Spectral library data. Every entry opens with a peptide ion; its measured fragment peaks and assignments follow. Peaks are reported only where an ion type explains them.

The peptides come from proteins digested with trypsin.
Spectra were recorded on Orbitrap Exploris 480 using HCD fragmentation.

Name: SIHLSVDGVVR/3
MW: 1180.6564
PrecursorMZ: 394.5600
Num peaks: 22
110.07 73 imm(H)
112.09 11 imm(R-NH3)
129.10 39 internal-GV-CO
157.10 10 internal-GV
158.09 14 y_1-NH3
173.13 37 a_2
175.12 87 y_1
201.12 15 b_2
251.15 20 internal-IH
257.16 15 y_2-NH3
274.19 100 y_2
320.17 25 b_3-H2O
338.18 66 b_3
373.26 12 y_3
430.28 99 y_4
451.27 27 b_4
520.29 32 b_5-H2O
527.29 25 y_5-H2O
538.30 39 b_5
545.30 68 y_5
619.36 15 b_6-H2O
791.41 30 b_8-H2O
Certainty: 0.99

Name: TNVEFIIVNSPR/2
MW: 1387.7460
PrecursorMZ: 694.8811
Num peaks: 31
120.08 18 imm(F)
175.12 16 y_1
186.12 5 internal-NV-CO
188.10 6 a_2
198.09 4 b_2-H2O
199.07 6 b_2-NH3
199.18 8 internal-II-CO
201.12 8 internal-VE-CO
214.12 5 internal-NV
216.10 100 b_2
227.18 4 internal-II
229.12 10 internal-VE
255.15 9 y_2-NH3
272.17 12 y_2
277.12 4 internal-EF
298.14 4 b_3-NH3
315.17 21 b_3
359.20 6 y_3
376.19 5 internal-VEF
427.18 7 b_4-NH3
444.21 10 b_4
473.25 16 y_4
572.32 35 y_5
574.25 4 b_5-NH3
591.28 5 b_5
685.40 62 y_6
798.48 52 y_7
945.55 69 y_8
1056.59 5 y_9-H2O
1074.59 61 y_9
1173.66 24 y_10
Certainty: 0.99

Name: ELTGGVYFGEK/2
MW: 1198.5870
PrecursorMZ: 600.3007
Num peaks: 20
120.08 25 imm(F)
129.10 40 y_1-H2O
130.09 14 y_1-NH3
136.08 20 imm(Y)
147.11 19 y_1
215.14 100 a_2
216.10 8 internal-TGG
225.12 16 b_2-H2O
243.13 20 b_2
258.14 9 y_2-H2O
315.17 11 y_3-H2O
326.17 10 b_3-H2O
333.18 28 y_3
383.19 9 b_4-H2O
440.22 13 b_5-H2O
480.25 37 y_4
643.31 46 y_5
799.40 25 y_7
856.42 50 y_8
957.47 56 y_9
Certainty: 0.99

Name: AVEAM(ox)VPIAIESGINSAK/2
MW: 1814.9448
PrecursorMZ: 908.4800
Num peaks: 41
143.12 10 a_2
171.11 13 b_2
183.15 3 internal-PI-CO
211.14 2 internal-PI
219.08 10 internal-AM(ox)
219.12 4 internal-M(ox)V-CO
247.11 3 internal-M(ox)V
282.18 4 internal-PIA
300.16 11 b_3
305.18 2 y_3
318.15 8 internal-AM(ox)V
330.11 13 internal-EAM(ox)-H2O
348.12 15 internal-EAM(ox)
371.19 16 b_4
395.27 3 internal-PIAI
419.22 6 y_4
447.19 6 internal-VEAM(ox)
454.23 7 b_5-CH4SO
490.23 5 a_5
500.22 5 b_5-H2O
518.23 29 b_5
524.31 3 internal-PIAIE
532.31 2 y_5
553.30 11 b_6-CH4SO
589.33 5 y_6
600.34 4 y_12 2+
617.30 9 b_6
650.35 2 b_7-CH4SO
676.36 13 y_7
787.40 2 y_8-H2O
805.40 14 y_8
876.48 3 prec-CH4SO 2+
918.49 10 y_9
989.53 15 y_10
1102.61 4 y_11
1181.65 4 y_12-H2O
1182.64 6 y_12-NH3
1199.66 100 y_12
1298.73 10 y_13
1381.77 2 y_14-CH4SO
1445.77 2 y_14
Certainty: 0.99

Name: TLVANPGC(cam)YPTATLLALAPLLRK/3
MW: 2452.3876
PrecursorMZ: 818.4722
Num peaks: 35
129.10 11 y_1-H2O
136.08 18 imm(Y)
143.12 9 internal-VA-CO
147.11 8 y_1
171.11 15 internal-VA
185.13 5 internal-LA
185.16 11 internal-LV-CO
186.09 6 internal-AN
187.14 70 a_2
213.16 9 internal-LV
215.14 100 b_2
285.16 13 internal-VAN
313.72 5 y_5 2+
314.21 41 b_3
315.11 32 internal-PGC(cam)
385.24 14 b_4
478.18 24 internal-PGC(cam)Y
482.26 6 b_5-NH3
499.29 10 b_5
626.43 63 y_5
697.47 46 y_6
739.48 14 y_14 2+
810.56 38 y_7
821.01 10 y_15 2+
881.59 52 y_8
969.56 5 y_18-NH3 2+
978.06 61 y_18 2+
994.68 38 y_9
1035.08 8 y_19 2+
1107.76 16 y_10
1208.81 22 y_11
1279.84 9 y_12
1380.89 7 y_13
1477.95 65 y_14
1641.01 9 y_15
Certainty: 0.99

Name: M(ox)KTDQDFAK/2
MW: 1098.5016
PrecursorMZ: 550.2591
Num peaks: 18
120.08 21 imm(F)
129.10 100 y_1-H2O
130.09 21 y_1-NH3
147.11 33 y_1
201.12 4 y_2-NH3
212.14 19 b_2-CH4SO
218.15 17 y_2
276.14 17 b_2
365.22 10 y_3
460.17 4 internal-TDQD
480.25 4 y_4
518.26 14 prec-CH4SO 2+
541.26 5 prec-H2O 2+
608.30 8 y_5
723.33 11 y_6
735.30 6 b_6
824.38 40 y_7
952.47 5 y_8
Certainty: 0.99